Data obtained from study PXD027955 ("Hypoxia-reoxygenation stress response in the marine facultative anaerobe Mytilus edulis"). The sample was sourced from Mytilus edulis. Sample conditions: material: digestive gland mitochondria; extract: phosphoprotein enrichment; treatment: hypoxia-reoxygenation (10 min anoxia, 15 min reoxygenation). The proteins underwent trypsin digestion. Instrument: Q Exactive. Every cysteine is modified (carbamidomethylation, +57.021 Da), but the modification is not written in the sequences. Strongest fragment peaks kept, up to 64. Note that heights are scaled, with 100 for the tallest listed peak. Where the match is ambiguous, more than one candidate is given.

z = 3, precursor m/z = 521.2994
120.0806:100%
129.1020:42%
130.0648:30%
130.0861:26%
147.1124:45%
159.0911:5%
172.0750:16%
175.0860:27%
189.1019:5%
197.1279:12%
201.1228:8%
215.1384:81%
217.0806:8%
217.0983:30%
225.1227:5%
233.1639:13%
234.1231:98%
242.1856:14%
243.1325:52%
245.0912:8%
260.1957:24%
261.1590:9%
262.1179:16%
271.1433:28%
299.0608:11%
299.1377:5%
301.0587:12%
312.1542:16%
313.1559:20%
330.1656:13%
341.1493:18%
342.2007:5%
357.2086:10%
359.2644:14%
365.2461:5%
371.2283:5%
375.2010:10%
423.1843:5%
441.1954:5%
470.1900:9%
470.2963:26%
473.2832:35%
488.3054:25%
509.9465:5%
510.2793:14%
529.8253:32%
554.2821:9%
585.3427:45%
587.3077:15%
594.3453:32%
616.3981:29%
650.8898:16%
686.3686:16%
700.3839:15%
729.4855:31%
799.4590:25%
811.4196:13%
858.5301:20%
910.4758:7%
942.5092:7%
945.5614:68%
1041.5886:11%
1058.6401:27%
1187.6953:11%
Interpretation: NFLELSELKEVLK
Match probability: 99%
Elemental formula: C72H120N16O22 | Explained intensity: 73% | Cleavages seen: 11 of 12 | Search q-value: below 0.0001 | From protein: V-type proton ATPase subunit a (MEDL_43983, A0A8S3TBN6) | Protein positions: 122-134 | Protein's organism: Mytilus edulis | Neutral mass: 1560.876 Da | Order not fixed by the main ion series: N1-F2
Annotation:
147.1124 → y1 +K
260.1957 → y2 +L
359.2644 → y3 +V
488.3054 → y4 +E
616.3981 → y5 +K
729.4855 → y6 +L
365.2461 → y6^2
858.5301 → y7 +E
945.5614 → y8 +S
473.2832 → y8^2
1058.6401 → y9 +L
529.8253 → y9^2
1187.6953 → y10 +E
594.3453 → y10^2
650.8898 → y11^2 +L
262.1179 → b2 +NF
375.2010 → b3 +L
129.1020 → y1-18
130.0861 → y1-17
242.1856 → y2-18
470.2963 → y4-18
585.3427 → y10-18^2
245.0912 → b2-17
234.1231 → a2
201.1228 → int LS
215.1384 → int LE-28
217.0806 → int SE
225.1227 → int LE-18
233.1639 → int FL-28
243.1325 → int LE
261.1590 → int FL
312.1542 → int ELS-18
330.1656 → int ELS
342.2007 → int EVL
371.2283 → int ELK
120.0806 → imm. F